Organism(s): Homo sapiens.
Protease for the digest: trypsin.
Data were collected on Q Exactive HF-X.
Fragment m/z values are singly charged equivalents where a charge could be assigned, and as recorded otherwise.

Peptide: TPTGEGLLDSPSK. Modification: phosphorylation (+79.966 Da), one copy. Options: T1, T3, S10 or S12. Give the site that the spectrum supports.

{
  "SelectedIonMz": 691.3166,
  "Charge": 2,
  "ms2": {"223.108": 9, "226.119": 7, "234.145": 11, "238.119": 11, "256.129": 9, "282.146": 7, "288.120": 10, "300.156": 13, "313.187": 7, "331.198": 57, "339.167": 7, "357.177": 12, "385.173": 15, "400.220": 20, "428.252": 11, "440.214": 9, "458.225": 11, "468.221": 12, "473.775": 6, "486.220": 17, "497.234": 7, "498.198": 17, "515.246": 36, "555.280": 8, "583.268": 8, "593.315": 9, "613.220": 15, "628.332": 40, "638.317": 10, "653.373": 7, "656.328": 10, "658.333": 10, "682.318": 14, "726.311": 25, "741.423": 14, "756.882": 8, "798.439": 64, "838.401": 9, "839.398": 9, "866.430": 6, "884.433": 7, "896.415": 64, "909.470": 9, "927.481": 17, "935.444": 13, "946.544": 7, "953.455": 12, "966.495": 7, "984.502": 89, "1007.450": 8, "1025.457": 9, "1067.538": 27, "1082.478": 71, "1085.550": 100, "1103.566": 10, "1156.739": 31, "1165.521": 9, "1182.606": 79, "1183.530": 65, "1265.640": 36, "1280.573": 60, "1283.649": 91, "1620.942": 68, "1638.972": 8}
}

Compatible with y2 at 234.145 and y3 at 331.198: S10. Not compatible: S12. Agreement with y6 at 726.311, y8 at 896.415 and y10 at 1082.478 is found for S10 but not for T3. Ion(s) y8 at 896.415, y10 at 1082.478 and y11 at 1183.530: match for S10, no match for T1. The modification is on S10: TPTGEGLLDS[+79.9663]PSK.

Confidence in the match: 0.98
Annotated peaks: y11-H3PO4 at 1085.550; y10-H3PO4 at 984.502; y12-H3PO4 at 1182.606; y10 at 1082.478; y11 at 1183.530; y8-H3PO4 at 798.439; y8 at 896.415; y12 at 1280.573; y3 at 331.198; y6-H3PO4 at 628.332; y5-H3PO4 at 515.246; y6 at 726.311; y4-H3PO4 at 400.220; y4 at 498.198; y9-H3PO4 at 927.481; b5 at 486.220; y5 at 613.220; int. PTGE at 385.173; parent-H2O++ at 682.318; y7-H3PO4 at 741.423; b3 at 300.156; b10-H3PO4 at 953.455; b4 at 357.177; a5 at 458.225; int. PTG-H2O at 238.119; y2 at 234.145; b7-H2O at 638.317; b7 at 656.328; int. TGE at 288.120; y11-H2O at 1165.521; y7 at 839.398; y9 at 1025.457; int. PTG at 256.129; y11-H2O++ at 583.268; y9-H2O at 1007.450; int. PTGEGL at 555.280; b3-H2O at 282.146; b4-H2O at 339.167; b9 at 884.433; y3-H2O at 313.187; b9-H2O at 866.430